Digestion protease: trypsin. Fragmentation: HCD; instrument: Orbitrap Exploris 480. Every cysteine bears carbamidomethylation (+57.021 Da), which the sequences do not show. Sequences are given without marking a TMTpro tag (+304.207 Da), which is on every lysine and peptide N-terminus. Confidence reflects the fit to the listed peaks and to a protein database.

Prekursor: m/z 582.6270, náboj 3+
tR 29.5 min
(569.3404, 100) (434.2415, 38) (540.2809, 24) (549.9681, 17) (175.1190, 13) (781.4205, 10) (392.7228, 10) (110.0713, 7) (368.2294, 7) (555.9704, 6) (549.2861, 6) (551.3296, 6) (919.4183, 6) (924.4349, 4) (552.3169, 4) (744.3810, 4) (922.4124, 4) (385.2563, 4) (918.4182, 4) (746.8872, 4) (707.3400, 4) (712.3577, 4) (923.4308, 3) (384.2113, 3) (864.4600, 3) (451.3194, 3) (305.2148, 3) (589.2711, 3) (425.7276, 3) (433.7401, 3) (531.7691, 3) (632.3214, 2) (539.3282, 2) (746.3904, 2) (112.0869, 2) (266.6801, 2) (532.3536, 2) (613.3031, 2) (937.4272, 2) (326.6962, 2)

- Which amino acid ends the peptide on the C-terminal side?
  Arginine, written R.

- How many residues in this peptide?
  The peptide has 12 residues.

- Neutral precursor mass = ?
  1744.859 Da = 3 × (m/z − 1.00728).

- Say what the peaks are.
  y1 (175.1190); y3 (385.2563); y5 (569.3404); y7 (781.4205); b2 (532.3536); b2^2+ (266.6801); b4^2+ (392.7228); b7^2+ (589.2711); y3-17 (368.2294); y5-18 (551.3296); y5-17 (552.3169); y8-98 (864.4600); b3-17^2+ (326.6962); b4-17^2+ (384.2113); b5-98^2+ (434.2415); b7-98^2+ (540.2809); b9-98^2+ (632.3214); prec-98^3+ (549.9681); immonium H (110.0713); immonium R-17 (112.0869); whole tag (305.2148)

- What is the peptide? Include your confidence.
  ARHDT(ph)PDPSPLR
P(correct): 99%

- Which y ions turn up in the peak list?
  y1, y3, y5 and y7.

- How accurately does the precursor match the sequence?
  The theoretical value, m/z 582.6267, yields a relative error of +0.5 ppm.

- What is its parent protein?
  BUD13 homolog (BUD13, Q9BRD0), residues 155 to 166.